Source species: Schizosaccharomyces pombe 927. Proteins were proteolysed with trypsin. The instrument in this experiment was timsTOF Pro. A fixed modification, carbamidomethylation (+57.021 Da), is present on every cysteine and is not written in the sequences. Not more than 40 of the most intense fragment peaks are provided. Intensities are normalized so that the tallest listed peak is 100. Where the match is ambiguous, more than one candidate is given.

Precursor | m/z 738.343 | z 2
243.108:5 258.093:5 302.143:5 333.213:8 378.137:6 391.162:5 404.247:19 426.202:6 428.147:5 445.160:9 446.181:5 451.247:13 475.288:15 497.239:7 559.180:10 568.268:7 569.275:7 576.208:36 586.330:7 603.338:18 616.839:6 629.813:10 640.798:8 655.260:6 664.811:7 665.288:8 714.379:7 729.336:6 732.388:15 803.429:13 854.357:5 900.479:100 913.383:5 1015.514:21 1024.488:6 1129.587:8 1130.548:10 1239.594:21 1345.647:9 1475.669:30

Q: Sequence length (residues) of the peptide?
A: 14 residues.

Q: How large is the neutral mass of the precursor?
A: The expression (m/z − 1.00728) × 2 evaluates to 1474.671 Da.

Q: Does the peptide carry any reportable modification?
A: No.

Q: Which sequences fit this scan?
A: MSQNDPAEQAAVSK 99%

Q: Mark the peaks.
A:
* 333.213 = y3
* 404.247 = y4
* 475.288 = y5
* 732.388 = y7
* 803.429 = y8
* 900.479 = y9
* 1015.514 = y10
* 576.208 = b5
* 714.379 = y7-H2O
* 1239.594 = y12-H2O
* 559.180 = b5-NH3
* 729.336 = precursor-H2O^2+
* 243.108 = internal-QN
* 426.202 = internal-PAEQ
* 497.239 = internal-PAEQA

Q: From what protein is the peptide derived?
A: Uncharacterized protein C18G6.01c (SPAC18G6.01c, Q10102), residues 164 to 177.